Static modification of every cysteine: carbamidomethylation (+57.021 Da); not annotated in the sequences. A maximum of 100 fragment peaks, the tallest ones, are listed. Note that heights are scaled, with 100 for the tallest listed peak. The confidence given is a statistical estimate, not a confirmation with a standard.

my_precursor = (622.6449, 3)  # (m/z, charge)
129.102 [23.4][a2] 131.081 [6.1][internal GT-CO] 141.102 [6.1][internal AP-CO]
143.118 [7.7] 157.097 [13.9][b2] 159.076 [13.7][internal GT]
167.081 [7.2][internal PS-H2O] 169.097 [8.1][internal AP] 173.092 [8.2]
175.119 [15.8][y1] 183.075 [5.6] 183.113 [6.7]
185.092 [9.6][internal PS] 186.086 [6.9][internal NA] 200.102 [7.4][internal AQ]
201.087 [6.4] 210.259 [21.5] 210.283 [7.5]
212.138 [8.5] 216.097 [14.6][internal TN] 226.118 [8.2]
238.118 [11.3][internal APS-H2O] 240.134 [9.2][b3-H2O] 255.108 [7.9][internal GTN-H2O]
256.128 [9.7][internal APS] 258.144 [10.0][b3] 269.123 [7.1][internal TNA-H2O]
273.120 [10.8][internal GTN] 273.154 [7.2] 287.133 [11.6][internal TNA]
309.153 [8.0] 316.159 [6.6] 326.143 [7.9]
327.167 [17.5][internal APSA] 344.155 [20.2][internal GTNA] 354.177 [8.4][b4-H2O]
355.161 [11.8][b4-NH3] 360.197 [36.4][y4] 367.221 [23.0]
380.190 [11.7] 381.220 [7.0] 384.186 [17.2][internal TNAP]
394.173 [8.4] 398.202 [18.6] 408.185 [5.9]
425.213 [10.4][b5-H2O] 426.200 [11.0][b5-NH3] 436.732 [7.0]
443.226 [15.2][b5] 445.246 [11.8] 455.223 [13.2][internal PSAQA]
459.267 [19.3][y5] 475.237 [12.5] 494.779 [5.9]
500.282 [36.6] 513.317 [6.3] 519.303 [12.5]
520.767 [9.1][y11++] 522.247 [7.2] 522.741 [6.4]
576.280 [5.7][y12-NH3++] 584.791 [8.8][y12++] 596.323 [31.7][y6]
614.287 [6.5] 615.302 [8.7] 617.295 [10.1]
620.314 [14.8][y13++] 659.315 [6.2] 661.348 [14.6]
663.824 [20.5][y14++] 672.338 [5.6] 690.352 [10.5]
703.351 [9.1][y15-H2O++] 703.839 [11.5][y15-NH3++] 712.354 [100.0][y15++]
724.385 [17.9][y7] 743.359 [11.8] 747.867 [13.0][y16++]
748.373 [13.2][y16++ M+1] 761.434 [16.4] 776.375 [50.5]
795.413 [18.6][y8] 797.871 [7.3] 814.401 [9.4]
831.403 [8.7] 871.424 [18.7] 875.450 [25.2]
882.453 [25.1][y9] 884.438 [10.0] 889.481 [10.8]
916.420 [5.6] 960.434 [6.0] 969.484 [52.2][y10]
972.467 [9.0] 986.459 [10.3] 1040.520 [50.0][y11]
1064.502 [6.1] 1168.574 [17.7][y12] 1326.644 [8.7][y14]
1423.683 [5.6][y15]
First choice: VGTNAPSAQASSAQHVGGAR - confident
Modifications: none
Calculated monoisotopic mass: 1864.9140 Da
Precursor mass error: -0.6 ppm
Intensity explained: 60%
Backbone bonds with an ion: 16 of 19
Protein's organism: Toxoplasma gondii
Order not shown by the fragments: V1-G2, G17-A19

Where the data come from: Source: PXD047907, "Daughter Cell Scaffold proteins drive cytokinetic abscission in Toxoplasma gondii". Origin (species): Toxoplasma gondii GT1. The sample: material: tachyzoites. The proteins underwent trypsin digestion. The instrument used was Q Exactive.